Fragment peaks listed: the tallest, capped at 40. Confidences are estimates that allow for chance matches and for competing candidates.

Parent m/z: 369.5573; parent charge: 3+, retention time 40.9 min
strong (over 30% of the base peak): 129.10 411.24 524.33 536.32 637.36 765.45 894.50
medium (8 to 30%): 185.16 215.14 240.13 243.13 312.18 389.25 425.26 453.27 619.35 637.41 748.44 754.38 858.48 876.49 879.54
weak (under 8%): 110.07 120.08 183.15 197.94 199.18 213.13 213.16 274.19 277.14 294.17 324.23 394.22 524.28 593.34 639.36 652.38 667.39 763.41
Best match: VIEKTFRTL
Match probability: 99%
Formula: C51H87N13O14; Monoisotopic mass: 1105.6495 Da; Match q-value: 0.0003; Protein match: Putative nuclease HARBI1 (HARBI1, Q96MB7); Measured neutral mass: 1105.650 Da
Labelled peaks: y3 = 389.25 | y4 = 536.32 | y5 = 637.36 | y6 = 765.45 | y7 = 894.50 | b2 = 213.16 | y2-H2O = 215.14 | y5-H2O = 619.35 | y7-H2O = 876.49 | b4-NH3 = 453.27 | a2 = 185.16 | int IE = 243.13 | F immonium = 120.08
Another precursor seems to contribute: KVLEILHRV (3+, m/z 369.57): y2 = 274.19 | y3 = 411.24 | y4 = 524.33 | y5 = 637.41 | y7 = 879.54

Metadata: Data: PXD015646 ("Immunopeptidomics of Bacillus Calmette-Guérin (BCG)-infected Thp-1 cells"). The sample: organism: Homo sapiens infected with Mycobacterium bovis BCG; strain: THP-1; material: macrophage-like cells (PMA-differentiated); treatment: infection with BCG-GFP; extract: HLA class I-bound peptides (W6/32 immunoprecipitation); fraction: pooled odd HPLC fractions. Note that the peptides were measured with no protease digestion. The spectra were recorded on Orbitrap Fusion Lumos.